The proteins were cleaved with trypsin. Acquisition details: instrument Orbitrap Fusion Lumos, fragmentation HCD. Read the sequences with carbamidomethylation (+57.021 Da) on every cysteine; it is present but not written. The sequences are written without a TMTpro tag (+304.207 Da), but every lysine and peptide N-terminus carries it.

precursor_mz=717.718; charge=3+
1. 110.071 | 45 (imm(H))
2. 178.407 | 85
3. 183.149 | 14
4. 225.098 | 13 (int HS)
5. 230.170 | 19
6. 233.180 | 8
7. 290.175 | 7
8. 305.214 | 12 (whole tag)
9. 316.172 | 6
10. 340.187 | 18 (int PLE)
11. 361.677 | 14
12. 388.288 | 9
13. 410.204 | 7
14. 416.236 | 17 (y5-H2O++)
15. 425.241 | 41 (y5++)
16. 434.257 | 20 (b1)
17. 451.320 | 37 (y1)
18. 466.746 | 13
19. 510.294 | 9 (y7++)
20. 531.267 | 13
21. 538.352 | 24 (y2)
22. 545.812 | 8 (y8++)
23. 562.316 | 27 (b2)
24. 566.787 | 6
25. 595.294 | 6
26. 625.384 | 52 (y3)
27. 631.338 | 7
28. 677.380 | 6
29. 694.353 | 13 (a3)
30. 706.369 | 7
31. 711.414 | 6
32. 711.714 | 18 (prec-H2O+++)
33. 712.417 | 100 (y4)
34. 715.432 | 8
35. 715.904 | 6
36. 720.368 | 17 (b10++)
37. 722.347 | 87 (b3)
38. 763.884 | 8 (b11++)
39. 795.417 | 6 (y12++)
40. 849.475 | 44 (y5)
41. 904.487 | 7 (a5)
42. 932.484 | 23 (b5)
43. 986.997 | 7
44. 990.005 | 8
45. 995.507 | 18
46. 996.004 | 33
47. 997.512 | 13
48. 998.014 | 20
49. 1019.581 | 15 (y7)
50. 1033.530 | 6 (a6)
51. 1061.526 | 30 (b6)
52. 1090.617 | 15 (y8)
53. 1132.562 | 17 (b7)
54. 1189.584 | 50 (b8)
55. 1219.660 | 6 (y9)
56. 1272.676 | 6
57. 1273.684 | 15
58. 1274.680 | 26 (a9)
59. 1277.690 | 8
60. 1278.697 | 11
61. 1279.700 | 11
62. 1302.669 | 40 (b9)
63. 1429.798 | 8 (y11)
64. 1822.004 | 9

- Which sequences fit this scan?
  EQCPLEAGLHSSSK [99%]

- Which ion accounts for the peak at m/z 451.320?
  The peak at m/z 451.320 is assigned to y1, which represents the last residue (K), charge 1+.

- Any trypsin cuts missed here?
  None.

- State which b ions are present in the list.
  b1, b2, b3, b5, b6, b7, b8, b9, b10 and b11.

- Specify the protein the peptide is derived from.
  Supervillin (SVIL, O95425), residues 1947 to 1960.